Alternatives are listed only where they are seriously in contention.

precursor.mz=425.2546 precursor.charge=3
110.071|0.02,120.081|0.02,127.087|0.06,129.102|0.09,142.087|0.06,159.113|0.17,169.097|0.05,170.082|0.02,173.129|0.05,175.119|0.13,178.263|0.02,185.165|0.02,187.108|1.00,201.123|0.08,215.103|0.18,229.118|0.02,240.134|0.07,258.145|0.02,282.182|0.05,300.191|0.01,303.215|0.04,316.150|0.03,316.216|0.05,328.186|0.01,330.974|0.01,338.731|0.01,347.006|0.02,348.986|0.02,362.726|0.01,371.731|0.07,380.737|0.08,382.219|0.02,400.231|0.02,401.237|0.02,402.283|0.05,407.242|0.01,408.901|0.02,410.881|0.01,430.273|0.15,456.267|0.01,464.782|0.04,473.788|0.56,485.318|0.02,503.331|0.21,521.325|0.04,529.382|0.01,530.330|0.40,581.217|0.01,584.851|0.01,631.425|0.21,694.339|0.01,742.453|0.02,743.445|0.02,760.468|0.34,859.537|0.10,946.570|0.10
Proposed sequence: DVISVEKTVKR
Confidence: 0.99
Modifications: none
Formula: C55H100N16O18
Precursor error: +1.4 ppm
Intensity explained: 84%
What each peak is: 175.119 (y1); 303.215 (y2); 402.283 (y3); 503.331 (y4); 631.425 (y5); 316.216 (y5++); 760.468 (y6); 380.737 (y6++); 859.537 (y7); 430.273 (y7++); 946.570 (y8); 473.788 (y8++); 530.330 (y9++); 215.103 (b2); 328.186 (b3); 485.318 (y4-H2O); 742.453 (y6-H2O); 743.445 (y6-NH3); 371.731 (y6-H2O++); 464.782 (y8-H2O++); 521.325 (y9-H2O++); 187.108 (a2); 300.191 (a3); 173.129 (internal-IS-CO); 201.123 (internal-IS); 229.118 (internal-VE); 240.134 (internal-EK-H2O); 258.145 (internal-EK); 316.150 (internal-SVE)

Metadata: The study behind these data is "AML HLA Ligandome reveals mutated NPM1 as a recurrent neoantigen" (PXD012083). The sample is from Homo sapiens. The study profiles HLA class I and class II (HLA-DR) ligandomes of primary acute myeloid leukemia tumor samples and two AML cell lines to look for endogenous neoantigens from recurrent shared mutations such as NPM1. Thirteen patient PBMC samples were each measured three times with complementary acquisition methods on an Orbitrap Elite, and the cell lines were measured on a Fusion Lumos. The sample: clinical group: acute myeloid leukemia; extract: HLA-bound peptides (immunoprecipitation). Digestion protocol: none (no protease). Dissociation method: HCD.